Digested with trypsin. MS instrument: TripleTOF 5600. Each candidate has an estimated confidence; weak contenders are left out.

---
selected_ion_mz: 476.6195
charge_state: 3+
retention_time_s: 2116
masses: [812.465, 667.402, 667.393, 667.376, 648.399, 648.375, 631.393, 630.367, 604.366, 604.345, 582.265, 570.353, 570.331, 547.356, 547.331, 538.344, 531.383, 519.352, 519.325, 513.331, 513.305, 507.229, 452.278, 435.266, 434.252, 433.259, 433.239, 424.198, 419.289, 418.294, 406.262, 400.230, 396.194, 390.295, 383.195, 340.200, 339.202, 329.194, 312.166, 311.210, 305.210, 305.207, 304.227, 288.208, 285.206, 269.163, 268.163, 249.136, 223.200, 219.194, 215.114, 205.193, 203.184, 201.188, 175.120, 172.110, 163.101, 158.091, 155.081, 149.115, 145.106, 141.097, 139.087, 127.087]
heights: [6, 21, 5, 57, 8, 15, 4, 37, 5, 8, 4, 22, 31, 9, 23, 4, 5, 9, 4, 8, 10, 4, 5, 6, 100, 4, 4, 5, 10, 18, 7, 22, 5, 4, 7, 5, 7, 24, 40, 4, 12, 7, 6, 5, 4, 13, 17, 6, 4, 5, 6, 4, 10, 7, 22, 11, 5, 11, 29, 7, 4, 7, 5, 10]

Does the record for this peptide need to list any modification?
Yes, this peptide carries an iTRAQ 8-plex tag on the N-terminus.

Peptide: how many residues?
11 residues.

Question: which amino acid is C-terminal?
R, that is, arginine.

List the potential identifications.
(itraq8)-EITIPGLAPGR
Confidence in the match: 0.99

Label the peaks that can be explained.
127.087 -> int. PG-CO, 155.081 -> int. PG, 158.091 -> y1-NH3, 175.120 -> y1, 215.114 -> y2-NH3, 268.163 -> int. IPG, 305.210 -> whole tag, 312.166 -> y3-NH3, 329.194 -> y3, 339.202 -> int. PGLA, 400.230 -> y4, 406.262 -> a1, 434.252 -> b1, 513.305 -> y5, 519.352 -> a2, 547.331 -> b2, 570.331 -> y6, 630.367 -> b3-H2O, 648.399 -> b3, 667.393 -> y7

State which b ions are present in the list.
b1, b2 and b3.

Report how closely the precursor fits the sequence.
The mass error is -5.9 ppm, as the calculated m/z is 476.6223.

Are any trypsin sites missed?
It has none.

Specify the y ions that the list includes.
y1, y3, y4, y5, y6 and y7.